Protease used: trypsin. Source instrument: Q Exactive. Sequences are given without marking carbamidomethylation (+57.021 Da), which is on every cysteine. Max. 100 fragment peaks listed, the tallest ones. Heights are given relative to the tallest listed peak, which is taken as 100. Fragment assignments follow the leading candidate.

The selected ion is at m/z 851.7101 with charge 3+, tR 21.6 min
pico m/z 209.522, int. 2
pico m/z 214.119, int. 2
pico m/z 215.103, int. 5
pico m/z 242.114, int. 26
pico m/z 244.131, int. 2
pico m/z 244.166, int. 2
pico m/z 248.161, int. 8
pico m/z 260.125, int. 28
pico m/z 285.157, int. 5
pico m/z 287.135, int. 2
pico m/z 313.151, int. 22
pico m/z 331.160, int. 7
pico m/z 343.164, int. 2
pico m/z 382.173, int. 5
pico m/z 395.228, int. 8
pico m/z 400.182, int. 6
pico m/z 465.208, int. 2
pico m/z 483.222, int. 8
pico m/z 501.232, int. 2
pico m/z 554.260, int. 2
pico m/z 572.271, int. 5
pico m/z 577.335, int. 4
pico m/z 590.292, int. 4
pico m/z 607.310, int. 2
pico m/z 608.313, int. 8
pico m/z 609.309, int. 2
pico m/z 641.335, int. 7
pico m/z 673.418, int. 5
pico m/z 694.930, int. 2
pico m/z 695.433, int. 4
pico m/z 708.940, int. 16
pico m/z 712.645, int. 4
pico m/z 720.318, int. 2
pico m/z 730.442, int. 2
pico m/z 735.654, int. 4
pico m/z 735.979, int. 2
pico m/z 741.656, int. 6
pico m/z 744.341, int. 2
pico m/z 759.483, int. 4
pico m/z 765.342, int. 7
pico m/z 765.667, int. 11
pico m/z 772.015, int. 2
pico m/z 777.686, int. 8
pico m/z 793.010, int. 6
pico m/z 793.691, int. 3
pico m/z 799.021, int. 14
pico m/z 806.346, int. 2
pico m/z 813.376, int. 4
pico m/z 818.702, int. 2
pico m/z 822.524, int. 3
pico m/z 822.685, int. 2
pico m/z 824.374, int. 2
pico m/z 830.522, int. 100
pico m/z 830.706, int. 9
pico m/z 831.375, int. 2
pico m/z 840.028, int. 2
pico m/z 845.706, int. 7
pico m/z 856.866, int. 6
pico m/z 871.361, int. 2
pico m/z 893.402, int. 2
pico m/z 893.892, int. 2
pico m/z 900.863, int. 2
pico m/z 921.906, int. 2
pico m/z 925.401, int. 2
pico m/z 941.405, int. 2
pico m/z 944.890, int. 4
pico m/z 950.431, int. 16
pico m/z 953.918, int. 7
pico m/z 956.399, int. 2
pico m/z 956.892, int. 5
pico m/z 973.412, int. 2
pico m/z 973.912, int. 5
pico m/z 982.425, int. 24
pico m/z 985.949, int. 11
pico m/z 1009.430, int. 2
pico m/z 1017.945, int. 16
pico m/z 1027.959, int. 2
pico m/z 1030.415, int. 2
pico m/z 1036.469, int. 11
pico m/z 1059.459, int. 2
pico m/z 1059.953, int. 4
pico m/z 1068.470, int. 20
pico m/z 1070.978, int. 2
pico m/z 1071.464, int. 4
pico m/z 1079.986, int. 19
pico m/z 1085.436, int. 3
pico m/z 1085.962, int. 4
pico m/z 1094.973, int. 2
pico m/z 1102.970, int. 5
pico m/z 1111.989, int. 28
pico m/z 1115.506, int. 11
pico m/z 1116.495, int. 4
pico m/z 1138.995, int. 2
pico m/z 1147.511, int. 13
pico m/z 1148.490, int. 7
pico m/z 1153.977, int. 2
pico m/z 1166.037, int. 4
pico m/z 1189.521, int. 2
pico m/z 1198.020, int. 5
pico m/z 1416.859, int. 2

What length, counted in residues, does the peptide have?
24 residues.

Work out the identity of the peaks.
260.125  b3
1111.989  y20^2
242.114  b3-H2O
982.425  y17^2
313.151  b4-H2O
1068.470  y19^2
1079.986  y20-CH4SO^2
950.431  y8
1017.945  y18^2
799.021  y22^3
1147.511  y21^2
985.949  y18-CH4SO^2
1115.506  y21-CH4SO^2
1036.469  y19-CH4SO^2
248.161  y2
395.228  y3
765.342  y21^3
641.335  y5
845.706  precursor-H2O^3
953.918  y16^2
331.160  b4
400.182  b5-H2O
856.866  y14^2
572.271  b7-H2O
1198.020  y22^2
1102.970  y20-H2O^2
973.912  y17-NH3^2
956.892  b19^2
813.376  y7
1059.953  y19-NH3^2
577.335  y5-CH4SO
944.890  y16-H2O^2
287.135  internal TAGG
1009.430  y18-NH3^2
501.232  b6-H2O
925.401  y15^2
1030.415  b20^2
244.131  internal ATA
893.402  y15-CH4SO^2
1138.995  y21-NH3^2
806.346  y13^2
973.412  y17-H2O^2
1189.521  y22-NH3^2
1059.459  y19-H2O^2

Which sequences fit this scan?
SATASTAGGHTSERCEHGDM[Oxidation]VFTK (confidence 0.99)